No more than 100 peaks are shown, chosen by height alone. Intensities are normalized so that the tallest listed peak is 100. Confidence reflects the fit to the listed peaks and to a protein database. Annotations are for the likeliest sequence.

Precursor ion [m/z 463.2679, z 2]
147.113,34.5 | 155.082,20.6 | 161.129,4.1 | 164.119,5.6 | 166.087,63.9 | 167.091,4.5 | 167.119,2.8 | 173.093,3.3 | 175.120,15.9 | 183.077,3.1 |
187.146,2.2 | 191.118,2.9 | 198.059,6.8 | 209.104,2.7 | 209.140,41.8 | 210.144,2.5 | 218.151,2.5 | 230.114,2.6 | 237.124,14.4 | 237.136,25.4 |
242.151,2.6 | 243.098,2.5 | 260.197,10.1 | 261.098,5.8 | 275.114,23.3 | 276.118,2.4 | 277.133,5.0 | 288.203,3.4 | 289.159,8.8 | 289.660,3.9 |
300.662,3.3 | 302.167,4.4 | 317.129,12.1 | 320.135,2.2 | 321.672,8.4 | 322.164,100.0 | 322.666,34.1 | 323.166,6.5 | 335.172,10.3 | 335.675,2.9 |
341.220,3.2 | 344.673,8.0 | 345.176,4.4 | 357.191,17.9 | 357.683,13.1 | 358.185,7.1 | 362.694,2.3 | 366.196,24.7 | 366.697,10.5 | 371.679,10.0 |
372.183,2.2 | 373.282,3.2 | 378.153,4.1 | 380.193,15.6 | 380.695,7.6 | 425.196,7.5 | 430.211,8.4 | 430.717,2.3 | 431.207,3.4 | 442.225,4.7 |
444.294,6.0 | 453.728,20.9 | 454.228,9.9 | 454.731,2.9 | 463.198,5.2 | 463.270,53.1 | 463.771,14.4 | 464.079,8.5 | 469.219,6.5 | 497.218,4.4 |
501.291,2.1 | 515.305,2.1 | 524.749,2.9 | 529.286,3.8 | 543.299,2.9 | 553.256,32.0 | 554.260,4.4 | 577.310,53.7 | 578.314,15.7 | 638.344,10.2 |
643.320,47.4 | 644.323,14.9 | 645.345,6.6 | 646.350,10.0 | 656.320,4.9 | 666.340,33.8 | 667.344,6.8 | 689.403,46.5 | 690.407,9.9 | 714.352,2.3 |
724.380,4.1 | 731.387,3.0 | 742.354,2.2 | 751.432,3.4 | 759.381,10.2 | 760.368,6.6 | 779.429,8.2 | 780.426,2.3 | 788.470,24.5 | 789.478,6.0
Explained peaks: y1 (147.113), y2 (260.197), y3 (373.282), y6 (689.403), y7 (788.470), b2 (237.136), b4 (425.196), b5 (553.256), b5++ (277.133), b6 (666.340), b7 (779.429), a2 (209.140), a6 (638.344), a7 (751.432), precursor++ (463.270), int. GMQ (317.129), int. GMQL (430.211), a2 13C (210.144), precursor++ 13C (463.771), b5 13C (554.260), b6 13C (667.344), y6 13C (690.407), b7 13C (780.426), y7 13C (789.478)
Sequence: HVGMQLLK
Reliability: 0.99
Modified residues: none
Mass error: -0.3 ppm
Share of listed intensity explained: 34%
Cleavages seen: 6 of 7
From protein: Rieske domain-containing protein (CHLRE_06g305650v5, A0A2K3DR97)
Position in protein: 485-492
Species: Chlamydomonas reinhardtii

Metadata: The sample was taken from Chlamydomonas reinhardtii. Digestion: trypsin. These spectra were measured on Orbitrap Exploris 480.